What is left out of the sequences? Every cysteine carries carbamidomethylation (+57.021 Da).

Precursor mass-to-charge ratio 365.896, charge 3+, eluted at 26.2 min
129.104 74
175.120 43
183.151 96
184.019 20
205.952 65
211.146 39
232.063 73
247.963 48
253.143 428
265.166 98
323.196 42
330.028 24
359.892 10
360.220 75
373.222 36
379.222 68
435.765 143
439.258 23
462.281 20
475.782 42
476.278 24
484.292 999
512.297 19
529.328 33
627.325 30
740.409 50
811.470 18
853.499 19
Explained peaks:
175.120,y1
373.222,y3
529.328,y4
265.166,y4++
379.222,y6++
435.765,y7++
484.292,y8++
323.196,y8+++
512.297,y4-NH3
627.325,y5-NH3
740.409,y6-NH3
853.499,y7-NH3
475.782,y8-NH3++
359.892,precursor-H2O+++
360.220,precursor-NH3+++
183.151,internal PI-CO
211.146,internal PI
439.258,internal PILD
Rank 1: KPILDRPTR
Chance of being right: 99%
Lower-ranked matches: -
Modifications: none
Molecular formula: C48H86N16O13
Calculated monoisotopic mass: 1094.6560 Da
Bond coverage: 6 of 8
Protein's organism: Homo sapiens
Precursor neutral mass: 1094.666 Da
Residues whose order the peaks leave open: L4-D5, P7-T8

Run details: The biological material was derived from Homo sapiens. Ion dissociation was performed by HCD.